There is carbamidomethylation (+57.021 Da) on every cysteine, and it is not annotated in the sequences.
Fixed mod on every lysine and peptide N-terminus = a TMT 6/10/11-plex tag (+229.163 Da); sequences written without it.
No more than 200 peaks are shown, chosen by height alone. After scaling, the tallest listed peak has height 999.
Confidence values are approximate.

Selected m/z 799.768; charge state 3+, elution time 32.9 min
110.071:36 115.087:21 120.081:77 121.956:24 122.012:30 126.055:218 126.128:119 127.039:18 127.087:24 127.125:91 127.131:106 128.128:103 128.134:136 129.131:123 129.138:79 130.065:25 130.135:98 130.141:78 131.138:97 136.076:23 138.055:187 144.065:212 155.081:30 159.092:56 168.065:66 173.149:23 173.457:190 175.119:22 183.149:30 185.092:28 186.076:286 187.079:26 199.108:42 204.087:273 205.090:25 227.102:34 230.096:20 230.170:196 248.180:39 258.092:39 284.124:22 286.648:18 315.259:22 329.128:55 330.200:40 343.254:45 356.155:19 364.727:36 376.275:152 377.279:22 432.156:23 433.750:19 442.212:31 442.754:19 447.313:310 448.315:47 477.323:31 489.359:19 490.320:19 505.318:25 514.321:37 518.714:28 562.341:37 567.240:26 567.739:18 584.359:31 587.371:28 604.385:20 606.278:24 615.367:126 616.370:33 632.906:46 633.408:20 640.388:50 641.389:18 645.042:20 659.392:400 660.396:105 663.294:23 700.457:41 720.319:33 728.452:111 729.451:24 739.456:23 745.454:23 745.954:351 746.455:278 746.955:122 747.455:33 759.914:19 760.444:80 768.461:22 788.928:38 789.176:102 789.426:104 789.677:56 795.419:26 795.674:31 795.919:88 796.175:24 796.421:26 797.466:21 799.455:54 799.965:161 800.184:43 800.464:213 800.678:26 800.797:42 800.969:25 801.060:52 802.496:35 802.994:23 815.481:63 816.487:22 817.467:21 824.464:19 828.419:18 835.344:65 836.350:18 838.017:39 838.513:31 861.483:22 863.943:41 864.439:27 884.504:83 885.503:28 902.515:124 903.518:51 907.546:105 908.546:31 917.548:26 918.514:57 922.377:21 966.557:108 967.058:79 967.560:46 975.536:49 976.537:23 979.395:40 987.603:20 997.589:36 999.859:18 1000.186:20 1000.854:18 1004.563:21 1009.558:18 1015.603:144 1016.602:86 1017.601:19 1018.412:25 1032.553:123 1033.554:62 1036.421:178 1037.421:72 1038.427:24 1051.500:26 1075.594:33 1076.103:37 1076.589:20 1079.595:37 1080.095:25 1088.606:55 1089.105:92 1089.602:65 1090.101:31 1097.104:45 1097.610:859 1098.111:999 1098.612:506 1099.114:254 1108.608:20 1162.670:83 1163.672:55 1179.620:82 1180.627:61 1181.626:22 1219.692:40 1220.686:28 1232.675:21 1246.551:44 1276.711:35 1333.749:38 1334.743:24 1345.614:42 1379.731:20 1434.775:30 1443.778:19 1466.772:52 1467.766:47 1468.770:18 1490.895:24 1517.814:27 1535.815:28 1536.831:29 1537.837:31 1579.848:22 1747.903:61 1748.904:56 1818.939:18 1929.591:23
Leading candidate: LGNTISSLFGGGTTPDAK with O-linked sugar of composition HexNAc1 (+203.079 Da); the site is not settled
Conf.: good
Fragment matches:
376.275	y1
447.313	y2
562.341	y3
659.392	y4
330.200	y4++
760.444	y5
861.483	y6
918.514	y7
975.536	y8
1032.553	y9
1179.620	y10
1466.772	y13
343.254	b1
514.321	b3
615.367	b4
728.452	b5
815.481	b6
902.515	b7
1015.603	b8
1162.670	b9
1219.692	b10
1276.711	b11
1333.749	b12
1434.775	b13
1535.815	b14
1747.903	b16
884.504	b7-H2O
997.589	b8-H2O
1517.814	b14-H2O
587.371	a4
700.457	a5
987.603	a8
138.055	HexNAc fragment oxonium
144.065	HexNAc fragment oxonium
168.065	HexNAc-2H2O oxonium
186.076	HexNAc-H2O oxonium
204.087	HexNAc oxonium
1097.610	Y0++
199.108	int TP
284.124	int PDA
120.081	imm. F
230.170	tag ion
126.128	reporter
127.125	reporter
127.131	reporter
128.128	reporter
128.134	reporter
129.131	reporter
129.138	reporter
130.135	reporter
130.141	reporter
131.138	reporter
187.079	HexNAc-H2O oxonium 13C
205.090	HexNAc oxonium 13C
377.279	y1 13C
448.315	y2 13C
616.370	b4 13C
660.396	y4 13C
729.451	b5 13C
816.487	b6 13C
885.503	b7-H2O 13C
903.518	b7 13C
976.537	y8 13C
1016.602	b8 13C
1017.601	b8 13C2
1033.554	y9 13C
1098.111	Y0++ 13C
1098.612	Y0++ 13C2
1099.114	Y0++ 13C3
1163.672	b9 13C
1180.627	y10 13C
1181.626	y10 13C2
1220.686	b10 13C
1334.743	b12 13C
1467.766	y13 13C
1468.770	y13 13C2
1536.831	b14 13C
1537.837	b14 13C2
1748.904	b16 13C

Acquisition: Organism: Homo sapiens. Experimental condition: material: sperm from semen; clinical group: normal. The protease used was trypsin. Fragmentation by HCD; spectra measured on Orbitrap Fusion.